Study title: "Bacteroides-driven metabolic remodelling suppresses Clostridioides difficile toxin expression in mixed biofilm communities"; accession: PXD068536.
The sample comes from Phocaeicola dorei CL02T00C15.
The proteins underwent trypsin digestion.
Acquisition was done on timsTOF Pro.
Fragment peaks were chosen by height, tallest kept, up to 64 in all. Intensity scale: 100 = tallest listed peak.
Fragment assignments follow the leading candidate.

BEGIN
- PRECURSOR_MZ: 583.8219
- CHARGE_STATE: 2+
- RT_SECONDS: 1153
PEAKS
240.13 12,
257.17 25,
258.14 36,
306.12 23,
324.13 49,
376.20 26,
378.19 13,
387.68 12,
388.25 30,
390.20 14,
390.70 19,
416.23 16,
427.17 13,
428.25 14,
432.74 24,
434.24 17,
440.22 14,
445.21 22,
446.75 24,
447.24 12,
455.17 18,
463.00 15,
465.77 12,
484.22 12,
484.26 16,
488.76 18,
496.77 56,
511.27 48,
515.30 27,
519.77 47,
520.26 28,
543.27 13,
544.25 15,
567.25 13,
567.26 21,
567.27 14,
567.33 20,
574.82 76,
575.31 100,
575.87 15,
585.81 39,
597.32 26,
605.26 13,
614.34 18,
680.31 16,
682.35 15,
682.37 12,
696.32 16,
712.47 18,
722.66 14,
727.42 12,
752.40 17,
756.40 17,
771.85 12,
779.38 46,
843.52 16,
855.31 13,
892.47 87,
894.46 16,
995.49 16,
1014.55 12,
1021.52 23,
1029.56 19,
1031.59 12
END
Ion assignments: y2-NH3 258.14 | b3-H2O 306.12 | b3 324.13 | y3 388.25 | b7(2+) 390.20 | a4 427.17 | b8(2+) 446.75 | b4 455.17 | y9(2+) 515.30 | parent-H2O(2+) 574.82 | parent-NH3(2+) 575.31 | b6 680.31 | y6 712.47 | b7 779.38 | y7 843.52 | b8 892.47
Interpretation: HGEMKPVIQK
Confidence: 0.98
Other candidates: nothing close
Mods: none
Molecular formula: C51H87N15O14S
Monoisotopic mass: 1165.6278 Da
Precursor error: +1.3 ppm
Matched intensity: 39%
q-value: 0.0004
Source protein: Pyrophosphate--fructose 6-phosphate 1-phosphotransferase (pfp, A0AB35C4Z3)
Protein positions: 484-493
Order taken from the database: G2-E3, K5-P6, Q9-K10